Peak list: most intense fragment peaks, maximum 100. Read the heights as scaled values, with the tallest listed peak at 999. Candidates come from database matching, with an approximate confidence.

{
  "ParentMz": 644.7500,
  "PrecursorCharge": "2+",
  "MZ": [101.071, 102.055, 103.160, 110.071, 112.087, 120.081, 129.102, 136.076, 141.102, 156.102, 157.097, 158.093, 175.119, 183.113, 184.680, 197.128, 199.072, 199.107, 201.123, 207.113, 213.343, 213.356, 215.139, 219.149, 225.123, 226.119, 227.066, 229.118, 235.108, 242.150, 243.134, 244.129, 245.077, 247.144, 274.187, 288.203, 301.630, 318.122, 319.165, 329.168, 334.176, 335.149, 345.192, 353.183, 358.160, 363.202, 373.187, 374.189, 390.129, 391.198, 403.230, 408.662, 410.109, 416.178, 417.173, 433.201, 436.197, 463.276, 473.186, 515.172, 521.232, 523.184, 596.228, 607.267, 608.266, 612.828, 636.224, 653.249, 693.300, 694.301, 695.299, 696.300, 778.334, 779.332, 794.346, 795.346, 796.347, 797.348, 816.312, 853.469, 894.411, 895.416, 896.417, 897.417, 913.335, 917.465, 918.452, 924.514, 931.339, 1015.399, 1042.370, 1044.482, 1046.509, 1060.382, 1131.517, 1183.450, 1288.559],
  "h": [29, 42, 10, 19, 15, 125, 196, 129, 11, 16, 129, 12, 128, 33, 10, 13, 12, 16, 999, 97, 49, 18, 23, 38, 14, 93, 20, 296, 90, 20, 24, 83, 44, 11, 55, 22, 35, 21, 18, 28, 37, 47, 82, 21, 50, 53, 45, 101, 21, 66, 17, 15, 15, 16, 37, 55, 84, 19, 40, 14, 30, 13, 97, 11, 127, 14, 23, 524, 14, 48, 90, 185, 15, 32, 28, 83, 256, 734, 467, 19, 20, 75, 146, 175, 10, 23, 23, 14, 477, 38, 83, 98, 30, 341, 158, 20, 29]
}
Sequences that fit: {"DLEDYGC[Carbamidomethyl]TC[Carbamidomethyl]R": 0.99}
Molecular formula: C50H77N15O21S2; Precursor neutral mass: 1287.485 Da
Matched peaks: 201.123 -> a2, 653.249 -> y5, 931.339 -> y7, 816.312 -> y6, 1060.382 -> y8, 229.118 -> b2, 136.076 -> immonium Y, 175.119 -> y1, 596.228 -> y4, 436.197 -> y3, 1042.370 -> y8-18, 358.160 -> b3, 335.149 -> y2, 245.077 -> internal ED, 102.055 -> immonium E, 473.186 -> b4, 243.134 -> internal LE, 636.224 -> y5-17, 215.139 -> internal LE-28, 318.122 -> y2-17, 227.066 -> internal ED-18, 408.662 -> y6(2+), 112.087 -> immonium R-17, 225.123 -> internal LE-18, 158.093 -> y1-17, 913.335 -> y7-18

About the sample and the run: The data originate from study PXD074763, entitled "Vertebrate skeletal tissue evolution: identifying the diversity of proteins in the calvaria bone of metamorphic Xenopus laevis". Species sampled: Xenopus laevis. The sample: material: calvaria bone (frontoparietal); time: stage NF60 (metamorphic tadpole). Protein cleavage by trypsin. MS instrument: Q Exactive HF-X. Where isotope peaks gave a fragment's charge, it was converted to its singly charged m/z.